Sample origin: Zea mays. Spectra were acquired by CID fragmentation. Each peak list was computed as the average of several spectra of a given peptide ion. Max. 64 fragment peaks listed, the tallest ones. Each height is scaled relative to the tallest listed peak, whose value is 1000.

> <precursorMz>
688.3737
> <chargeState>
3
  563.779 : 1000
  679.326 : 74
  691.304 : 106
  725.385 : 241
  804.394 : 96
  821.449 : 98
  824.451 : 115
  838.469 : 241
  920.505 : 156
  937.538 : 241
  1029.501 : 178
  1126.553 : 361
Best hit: LLQGANQLVPPQLQDMAAR 90%
Modified residues: none | Matched intensity: 96% | Cleavages seen: 6 of 18
Peaks accounted for: 563.779 [y10^2]; 679.326 [int PPQLQD]; 691.304 [y6]; 725.385 [b7]; 804.394 [y7]; 821.449 [b8-NH3]; 838.469 [b8]; 920.505 [b9-NH3]; 937.538 [b9]; 1029.501 [y9]; 1126.553 [y10]